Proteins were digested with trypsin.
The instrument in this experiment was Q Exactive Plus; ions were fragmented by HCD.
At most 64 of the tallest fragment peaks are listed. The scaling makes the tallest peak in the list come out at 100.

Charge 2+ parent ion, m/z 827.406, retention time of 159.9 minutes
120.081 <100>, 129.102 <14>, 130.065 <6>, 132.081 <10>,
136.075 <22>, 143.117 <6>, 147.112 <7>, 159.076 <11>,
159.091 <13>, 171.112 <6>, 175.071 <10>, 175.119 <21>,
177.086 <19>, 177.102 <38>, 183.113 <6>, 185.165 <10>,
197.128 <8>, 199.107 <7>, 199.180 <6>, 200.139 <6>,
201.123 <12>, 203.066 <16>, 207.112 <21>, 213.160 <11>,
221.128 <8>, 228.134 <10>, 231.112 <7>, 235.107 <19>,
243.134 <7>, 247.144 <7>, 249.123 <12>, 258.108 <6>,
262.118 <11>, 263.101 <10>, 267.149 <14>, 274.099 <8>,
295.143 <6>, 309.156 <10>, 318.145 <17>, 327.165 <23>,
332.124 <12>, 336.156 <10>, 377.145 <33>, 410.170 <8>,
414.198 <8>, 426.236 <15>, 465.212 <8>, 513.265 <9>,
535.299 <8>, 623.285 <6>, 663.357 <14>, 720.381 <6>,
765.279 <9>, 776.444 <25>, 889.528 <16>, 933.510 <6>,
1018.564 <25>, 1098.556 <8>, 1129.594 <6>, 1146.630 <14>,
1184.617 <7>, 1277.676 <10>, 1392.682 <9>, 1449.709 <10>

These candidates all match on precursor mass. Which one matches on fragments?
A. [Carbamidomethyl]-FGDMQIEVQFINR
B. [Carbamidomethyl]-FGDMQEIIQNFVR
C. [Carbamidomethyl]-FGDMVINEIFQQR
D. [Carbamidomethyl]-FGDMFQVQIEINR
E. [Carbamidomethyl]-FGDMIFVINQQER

B, namely [Carbamidomethyl]-FGDMQEIIQNFVR. Matched fragment ions of the b and y series: 9 for A, 13 for B, 7 for C, 7 for D and 7 for E.

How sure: very likely
Fragment matches: Imm-F (120.081), y1+ (175.119), a1+ (177.102), int EI (243.134), int FV (247.144), int QE (258.108), b2+ (262.118), b3+ (377.145), y4+ (535.299), y5+ (663.357), b6+ (765.279), y6+ (776.444), y7+ (889.528), y8+ (1018.564), y9-NH3+ (1129.594), y9+ (1146.630), y10+ (1277.676), y11+ (1392.682), y12+ (1449.709)